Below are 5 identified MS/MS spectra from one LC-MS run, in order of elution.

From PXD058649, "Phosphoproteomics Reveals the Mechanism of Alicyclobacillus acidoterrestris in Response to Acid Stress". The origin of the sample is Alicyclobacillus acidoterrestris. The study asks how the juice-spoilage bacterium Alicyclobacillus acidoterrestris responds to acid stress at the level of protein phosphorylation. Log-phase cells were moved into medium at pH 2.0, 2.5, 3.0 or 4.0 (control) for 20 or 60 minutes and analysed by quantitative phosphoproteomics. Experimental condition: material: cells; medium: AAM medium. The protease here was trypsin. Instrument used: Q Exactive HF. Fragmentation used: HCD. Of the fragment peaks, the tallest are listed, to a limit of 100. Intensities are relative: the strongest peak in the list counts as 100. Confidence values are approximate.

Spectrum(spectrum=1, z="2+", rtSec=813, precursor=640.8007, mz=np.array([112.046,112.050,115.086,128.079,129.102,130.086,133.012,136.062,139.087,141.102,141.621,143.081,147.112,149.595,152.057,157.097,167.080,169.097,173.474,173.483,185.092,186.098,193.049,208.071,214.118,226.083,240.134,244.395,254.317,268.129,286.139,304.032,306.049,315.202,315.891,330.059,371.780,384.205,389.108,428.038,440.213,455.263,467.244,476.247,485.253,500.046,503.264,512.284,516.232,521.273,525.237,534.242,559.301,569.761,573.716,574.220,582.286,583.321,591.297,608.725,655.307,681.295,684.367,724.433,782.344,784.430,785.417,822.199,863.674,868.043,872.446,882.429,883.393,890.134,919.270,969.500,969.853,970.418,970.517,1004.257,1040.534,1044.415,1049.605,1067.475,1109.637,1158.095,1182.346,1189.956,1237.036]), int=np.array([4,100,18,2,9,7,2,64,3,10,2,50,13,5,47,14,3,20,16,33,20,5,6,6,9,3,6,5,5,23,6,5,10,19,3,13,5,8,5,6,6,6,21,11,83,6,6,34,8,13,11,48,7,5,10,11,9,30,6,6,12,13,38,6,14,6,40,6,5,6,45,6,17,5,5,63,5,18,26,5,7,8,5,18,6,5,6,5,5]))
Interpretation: AAAPSTTAGS(ph)APAK [90%]
Elemental formula: C50H86N15O22P; Calculated mass: 1279.5809 Da; Intensity explained: 54%; From protein: Dihydrolipoyllysine-residue succinyltransferase component of 2-oxoglutarate dehydrogenase complex (odhB, T0BM53); Measured neutral mass: 1279.587 Da
Fragment ions: 115.086 = a2, 129.102 = y1-H2O, 130.086 = y1-NH3, 141.102 = int(AP-CO), 143.081 = b2, 147.112 = y1, 157.097 = int(PS-CO), 167.080 = int(PS-H2O), 169.097 = int(AP), 185.092 = int(PS), 214.118 = b3, 240.134 = int(AAP), 268.129 = int(PST-H2O), 286.139 = int(PST), 315.202 = y3, 455.263 = y5-H3PO4, 485.253 = y11-H3PO4++, 512.284 = y6-H3PO4, 525.237 = y11-H2O++, 534.242 = y11++, 569.761 = y12++, 582.286 = b7-H2O, 583.321 = y7-H3PO4, 681.295 = y7, 684.367 = y8-H3PO4, 782.344 = y8, 785.417 = y9-H3PO4, 872.446 = y10-H3PO4, 883.393 = y9, 969.500 = y11-H3PO4, 970.418 = y10, 1040.534 = y12-H3PO4, 1067.475 = y11

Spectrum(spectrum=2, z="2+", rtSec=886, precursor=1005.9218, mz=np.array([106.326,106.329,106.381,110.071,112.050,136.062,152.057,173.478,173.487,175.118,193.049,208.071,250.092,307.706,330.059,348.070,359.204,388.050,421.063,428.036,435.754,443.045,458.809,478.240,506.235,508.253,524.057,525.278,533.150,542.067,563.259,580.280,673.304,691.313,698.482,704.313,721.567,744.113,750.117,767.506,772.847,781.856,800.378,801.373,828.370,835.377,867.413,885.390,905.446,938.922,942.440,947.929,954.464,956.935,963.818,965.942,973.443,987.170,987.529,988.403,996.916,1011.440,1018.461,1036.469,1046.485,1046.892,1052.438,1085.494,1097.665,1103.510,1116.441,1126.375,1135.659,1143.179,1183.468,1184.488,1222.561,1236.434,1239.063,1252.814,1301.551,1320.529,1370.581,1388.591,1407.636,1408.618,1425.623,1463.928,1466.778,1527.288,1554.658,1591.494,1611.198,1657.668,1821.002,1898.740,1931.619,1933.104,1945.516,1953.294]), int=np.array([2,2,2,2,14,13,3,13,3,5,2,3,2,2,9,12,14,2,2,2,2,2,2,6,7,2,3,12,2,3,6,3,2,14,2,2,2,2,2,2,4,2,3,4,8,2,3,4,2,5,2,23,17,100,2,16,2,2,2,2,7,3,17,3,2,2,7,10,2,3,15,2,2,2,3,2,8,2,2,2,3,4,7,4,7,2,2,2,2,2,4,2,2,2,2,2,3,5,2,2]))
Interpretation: (pyro)-QSLGHGQHGSGSGQSPS(ph)PSR [95%]
Elemental formula: C77H120N29O33P; Calculated mass: 2009.8341 Da; Intensity explained: 45%; From protein: Hornerin (HRNR, Q86YZ3); Measured neutral mass: 2009.829 Da
Fragment ions: 110.071 = Imm-H, 175.118 = y1, 359.204 = y3, 478.240 = a5, 506.235 = b5, 525.278 = y5-H3PO4, 563.259 = b6, 673.304 = b7-H2O, 691.313 = b7, 704.313 = y15-H3PO4++, 772.847 = y16-H3PO4++, 800.378 = a8, 828.370 = b8, 885.390 = b9, 956.935 = precursor-H3PO4++, 996.916 = precursor-H2O++, 1011.440 = b11-H2O, 1085.494 = y12-H3PO4, 1183.468 = y12, 1222.561 = y13-H3PO4, 1301.551 = b14, 1320.529 = y13, 1370.581 = b15-H2O, 1388.591 = b15, 1407.636 = y15-H3PO4, 1554.658 = b17-H3PO4

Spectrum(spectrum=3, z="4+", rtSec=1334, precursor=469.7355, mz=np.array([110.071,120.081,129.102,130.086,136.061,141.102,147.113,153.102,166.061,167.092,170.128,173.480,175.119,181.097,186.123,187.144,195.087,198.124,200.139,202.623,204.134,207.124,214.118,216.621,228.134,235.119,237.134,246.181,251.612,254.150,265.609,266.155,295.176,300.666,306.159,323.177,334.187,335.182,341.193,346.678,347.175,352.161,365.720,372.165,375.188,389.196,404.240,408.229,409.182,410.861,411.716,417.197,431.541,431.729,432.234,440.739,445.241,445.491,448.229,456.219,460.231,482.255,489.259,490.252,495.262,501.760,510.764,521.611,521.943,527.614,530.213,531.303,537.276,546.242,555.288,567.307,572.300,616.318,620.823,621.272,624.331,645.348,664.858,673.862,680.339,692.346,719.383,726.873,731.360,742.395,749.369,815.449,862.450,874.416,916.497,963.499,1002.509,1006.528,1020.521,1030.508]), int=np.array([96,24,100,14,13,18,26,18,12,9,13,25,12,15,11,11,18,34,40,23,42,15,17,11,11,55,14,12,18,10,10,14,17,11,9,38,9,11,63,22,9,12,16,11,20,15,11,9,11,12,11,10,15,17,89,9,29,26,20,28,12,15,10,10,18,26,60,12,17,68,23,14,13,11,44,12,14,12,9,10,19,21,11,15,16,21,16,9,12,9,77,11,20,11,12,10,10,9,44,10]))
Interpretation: S(ph)KPHVNIGTIGHVDHGK [99%]
Elemental formula: C78H127N26O26P; Calculated mass: 1874.9152 Da; Intensity explained: 74%; From protein: Elongation factor Tu (tuf, T0D867); Measured neutral mass: 1874.913 Da
Fragment ions: 110.071 = Imm-H, 129.102 = y1-H2O, 130.086 = y1-NH3, 147.113 = y1, 167.092 = int(GH-CO), 186.123 = y2-H2O, 195.087 = int(GH), 198.124 = b2-H3PO4, 200.139 = int(NI-CO), 204.134 = y2, 207.124 = int(PH-CO), 214.118 = int(VN), 216.621 = b4-H3PO4++, 228.134 = int(NI), 235.119 = int(PH), 237.134 = int(HV), 265.609 = b4++, 266.155 = b5-H3PO4++, 295.176 = b3-H3PO4, 323.177 = b6-H3PO4++, 334.187 = int(PHV), 341.193 = y3, 346.678 = y6++, 352.161 = int(HVD), 372.165 = b6++, 375.188 = y7++, 408.229 = b8-H3PO4++, 409.182 = int(GHVD), 431.729 = y8++, 432.234 = b4-H3PO4, 445.241 = precursor-H3PO4++++, 445.491 = precursor-H3PO4++++ iso1, 448.229 = int(PHVN), 456.219 = y4, 482.255 = y9++, 495.262 = y14+++, 501.760 = y10-H2O++, 510.764 = y10++, 527.614 = y15+++, 530.213 = b4, 531.303 = b5-H3PO4, 537.276 = y5-H2O, 555.288 = y5, 567.307 = y11++, 624.331 = y12++, 645.348 = b6-H3PO4, 664.858 = y13-H2O++, 673.862 = y13++, 692.346 = y6, 719.383 = b14-H3PO4++, 731.360 = y7-H2O, 742.395 = y14++, 749.369 = y7, 815.449 = b8-H3PO4, 862.450 = y8, 916.497 = b9-H3PO4, 963.499 = y9, 1002.509 = y10-H2O, 1020.521 = y10

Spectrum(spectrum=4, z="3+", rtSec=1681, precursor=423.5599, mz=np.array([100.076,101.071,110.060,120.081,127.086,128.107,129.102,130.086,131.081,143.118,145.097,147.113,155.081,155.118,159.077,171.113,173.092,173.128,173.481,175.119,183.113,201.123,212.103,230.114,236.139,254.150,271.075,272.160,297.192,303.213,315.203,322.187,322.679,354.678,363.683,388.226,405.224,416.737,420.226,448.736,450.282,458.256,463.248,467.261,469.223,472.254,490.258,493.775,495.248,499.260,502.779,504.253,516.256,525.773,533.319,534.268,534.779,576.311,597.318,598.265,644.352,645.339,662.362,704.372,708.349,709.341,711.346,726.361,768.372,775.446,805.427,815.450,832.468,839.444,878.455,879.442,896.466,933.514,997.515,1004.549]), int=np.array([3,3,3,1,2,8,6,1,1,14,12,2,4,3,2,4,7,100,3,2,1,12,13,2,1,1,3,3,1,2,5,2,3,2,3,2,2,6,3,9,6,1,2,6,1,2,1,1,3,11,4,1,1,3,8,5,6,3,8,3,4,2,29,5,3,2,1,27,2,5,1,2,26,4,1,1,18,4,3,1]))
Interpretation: TVATGIEM(ox)FRK [99%]
Elemental formula: C55H93N15O17S; Calculated mass: 1267.6595 Da; Intensity explained: 83%; From protein: Elongation factor Tu (tuf, T0D867); Measured neutral mass: 1267.658 Da
Fragment ions: 120.081 = Imm-F, 129.102 = y1-H2O, 130.086 = y1-NH3, 131.081 = int(TG-CO), 143.118 = int(VA-CO), 145.097 = int(AT-CO), 147.113 = y1, 155.081 = int(AT-H2O), 159.077 = int(TG), 171.113 = int(VA), 173.092 = int(AT), 173.128 = a2, 183.113 = b2-H2O, 201.123 = b2, 212.103 = int(ATG-H2O), 230.114 = int(ATG), 254.150 = b3-H2O, 272.160 = b3, 303.213 = y2, 354.678 = y5-H2O++, 363.683 = y5++, 388.226 = y6-CH4SO++, 416.737 = y7-CH4SO++, 420.226 = y6++, 448.736 = y7++, 450.282 = y3, 467.261 = y8-CH4SO++, 490.258 = y8-H2O++, 499.260 = y8++, 502.779 = y9-CH4SO++, 525.773 = y9-H2O++, 533.319 = y4-CH4SO, 534.779 = y9++, 597.318 = y4, 662.362 = y5-CH4SO, 708.349 = y5-H2O, 709.341 = y5-NH3, 726.361 = y5, 775.446 = y6-CH4SO, 832.468 = y7-CH4SO, 839.444 = y6, 878.455 = y7-H2O, 879.442 = y7-NH3, 896.466 = y7, 933.514 = y8-CH4SO, 997.515 = y8, 1004.549 = y9-CH4SO

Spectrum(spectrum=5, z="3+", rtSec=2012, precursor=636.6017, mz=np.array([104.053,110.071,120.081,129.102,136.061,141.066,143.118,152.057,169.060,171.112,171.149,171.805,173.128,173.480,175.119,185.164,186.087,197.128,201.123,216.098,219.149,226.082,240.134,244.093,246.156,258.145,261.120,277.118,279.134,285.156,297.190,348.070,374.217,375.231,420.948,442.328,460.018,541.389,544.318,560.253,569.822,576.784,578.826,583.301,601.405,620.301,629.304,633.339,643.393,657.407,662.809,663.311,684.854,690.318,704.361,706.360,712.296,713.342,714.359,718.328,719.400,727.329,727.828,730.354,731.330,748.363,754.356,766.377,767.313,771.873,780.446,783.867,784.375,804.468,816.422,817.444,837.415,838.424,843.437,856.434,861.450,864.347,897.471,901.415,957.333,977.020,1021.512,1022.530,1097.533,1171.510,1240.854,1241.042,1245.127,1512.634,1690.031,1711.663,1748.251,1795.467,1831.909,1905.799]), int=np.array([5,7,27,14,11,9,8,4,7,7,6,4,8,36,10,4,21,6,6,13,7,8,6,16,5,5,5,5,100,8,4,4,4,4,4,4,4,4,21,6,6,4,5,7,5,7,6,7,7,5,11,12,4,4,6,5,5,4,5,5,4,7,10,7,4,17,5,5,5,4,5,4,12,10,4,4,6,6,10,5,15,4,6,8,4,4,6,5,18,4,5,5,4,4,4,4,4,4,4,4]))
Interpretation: NELEGDMGDS(ph)HVGLQAR [99%]
Elemental formula: C73H119N24O32PS; Calculated mass: 1906.7881 Da; Intensity explained: 21%; From protein: Protein RecA (recA, T0DUB6); Measured neutral mass: 1906.783 Da
Fragment ions: 104.053 = Imm-M, 110.071 = Imm-H, 175.119 = y1, 216.098 = a2, 226.082 = b2-H2O, 244.093 = b2, 246.156 = y2, 374.217 = y3, 544.318 = y5, 560.253 = y10++, 576.784 = y11-H3PO4++, 643.393 = y6, 662.809 = y13-H3PO4++, 663.311 = y13-H3PO4++ iso1, 727.329 = y14-H3PO4++, 727.828 = y14-H3PO4++ iso1, 767.313 = y14-H2O++, 780.446 = y7, 783.867 = y15-H3PO4++, 1021.512 = y10-H3PO4